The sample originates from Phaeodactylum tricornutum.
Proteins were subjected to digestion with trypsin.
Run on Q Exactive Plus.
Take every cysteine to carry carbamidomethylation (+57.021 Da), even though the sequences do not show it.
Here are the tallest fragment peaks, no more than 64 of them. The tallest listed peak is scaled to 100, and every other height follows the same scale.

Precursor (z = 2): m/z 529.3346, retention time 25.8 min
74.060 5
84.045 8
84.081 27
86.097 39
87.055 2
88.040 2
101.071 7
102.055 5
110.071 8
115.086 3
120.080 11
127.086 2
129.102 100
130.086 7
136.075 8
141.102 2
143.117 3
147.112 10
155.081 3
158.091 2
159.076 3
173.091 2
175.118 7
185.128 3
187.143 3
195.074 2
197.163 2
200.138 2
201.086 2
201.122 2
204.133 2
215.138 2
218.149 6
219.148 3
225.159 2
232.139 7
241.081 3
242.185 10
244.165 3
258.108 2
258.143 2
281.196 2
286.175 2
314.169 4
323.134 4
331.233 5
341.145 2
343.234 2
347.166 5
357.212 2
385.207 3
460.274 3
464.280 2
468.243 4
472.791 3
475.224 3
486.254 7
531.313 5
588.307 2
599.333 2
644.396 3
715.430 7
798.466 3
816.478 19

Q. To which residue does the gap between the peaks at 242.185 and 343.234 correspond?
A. Here the gap is 101.049, a match for threonine (T) with its residue mass of 101.048.

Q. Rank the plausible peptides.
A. LKTALAEIAK (0.99)

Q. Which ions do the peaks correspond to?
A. y1 (147.112), y2 (218.149), y3 (331.233), y4 (460.274), y5 (531.313), y6 (644.396), y7 (715.430), y8 (816.478), y9^2+ (472.791), b2 (242.185), b3 (343.234), y1-H2O (129.102), y1-NH3 (130.086), y2-H2O (200.138), y2-NH3 (201.122), y8-H2O (798.466), y9-NH3^2+ (464.280), b2-NH3 (225.159), int. TAL (286.175), int. LAE (314.169), int. TALA (357.212), int. ALAE (385.207), Imm-T (74.060), Imm-E-H2O (84.045), Imm-K-NH3 (84.081), Imm-L/I (86.097), Imm-E (102.055)

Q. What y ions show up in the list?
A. y1, y2, y3, y4, y5, y6, y7, y8 and y9.

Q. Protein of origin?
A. GLNA, glutamine synthase (GLNA, B7G6Q6), residues 639 to 648.

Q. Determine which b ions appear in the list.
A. b2 and b3.